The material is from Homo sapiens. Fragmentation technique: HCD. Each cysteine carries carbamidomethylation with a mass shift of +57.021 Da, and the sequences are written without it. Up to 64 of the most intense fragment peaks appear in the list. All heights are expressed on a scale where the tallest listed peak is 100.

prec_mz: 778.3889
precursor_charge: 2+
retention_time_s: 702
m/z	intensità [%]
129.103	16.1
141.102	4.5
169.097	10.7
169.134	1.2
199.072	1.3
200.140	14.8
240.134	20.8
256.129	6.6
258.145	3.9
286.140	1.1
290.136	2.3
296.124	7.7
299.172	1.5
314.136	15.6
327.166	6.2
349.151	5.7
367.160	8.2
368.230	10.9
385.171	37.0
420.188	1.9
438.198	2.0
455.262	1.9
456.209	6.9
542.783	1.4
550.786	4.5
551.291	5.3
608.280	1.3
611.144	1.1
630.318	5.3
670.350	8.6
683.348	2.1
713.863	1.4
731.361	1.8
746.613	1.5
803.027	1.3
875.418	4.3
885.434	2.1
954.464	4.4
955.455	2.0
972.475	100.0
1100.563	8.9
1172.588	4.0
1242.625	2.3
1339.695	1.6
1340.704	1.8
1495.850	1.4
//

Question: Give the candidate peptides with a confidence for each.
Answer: [Acetyl]-SSPAAKPGSTPSRPSS, confident

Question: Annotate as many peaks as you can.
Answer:
internal-PA-CO	141.102
internal-PA	169.097
b2-H2O	199.072
internal-AK	200.140
internal-PAA	240.134
internal-SPA	256.129
a3	286.140
y3	290.136
b3-H2O	296.124
b3	314.136
internal-SPAA	327.166
b4-H2O	367.160
internal-PAAK	368.230
b4	385.171
b5-H2O	438.198
b5	456.209
y11^2	550.786
y11^2 isotope	551.291
y6	630.318
y14^2	670.350
y15^2	713.863
y7	731.361
y9	875.418
y10-H2O	954.464
y10-NH3	955.455
y10	972.475
y11	1100.563
y13	1242.625
y14	1339.695
y14 isotope	1340.704

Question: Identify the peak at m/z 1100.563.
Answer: m/z 1100.563 represents y11, namely the last 11 residues (KPGSTPSRPSS), charge 1+.